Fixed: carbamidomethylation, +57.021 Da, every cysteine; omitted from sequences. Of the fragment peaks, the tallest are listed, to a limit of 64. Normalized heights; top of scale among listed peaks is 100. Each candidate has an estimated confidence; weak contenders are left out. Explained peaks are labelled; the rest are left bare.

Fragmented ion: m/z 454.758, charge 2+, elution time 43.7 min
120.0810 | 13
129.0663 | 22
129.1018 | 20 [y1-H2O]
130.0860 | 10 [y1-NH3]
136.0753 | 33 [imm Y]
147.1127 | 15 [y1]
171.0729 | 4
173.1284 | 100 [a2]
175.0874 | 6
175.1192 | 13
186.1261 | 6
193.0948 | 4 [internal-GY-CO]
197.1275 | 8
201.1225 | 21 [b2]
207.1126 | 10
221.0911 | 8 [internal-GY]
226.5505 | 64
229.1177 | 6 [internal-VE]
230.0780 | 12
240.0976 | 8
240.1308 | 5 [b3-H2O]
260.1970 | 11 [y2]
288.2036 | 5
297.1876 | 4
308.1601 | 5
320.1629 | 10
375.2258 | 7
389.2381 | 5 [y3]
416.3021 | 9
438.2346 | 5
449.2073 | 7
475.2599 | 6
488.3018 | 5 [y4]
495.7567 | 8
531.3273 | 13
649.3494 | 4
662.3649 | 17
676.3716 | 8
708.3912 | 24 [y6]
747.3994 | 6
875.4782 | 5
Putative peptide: SLGYVELK (firm)
PTMs: none
Formula: C42H69N9O13
Monoisotopic mass: 907.5015 Da
Matched intensity: 48%
Bond coverage: 5 of 7

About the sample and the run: Derived from Fomitopsis pinicola. The sample was digested using trypsin. Data acquired on Orbitrap Exploris 480.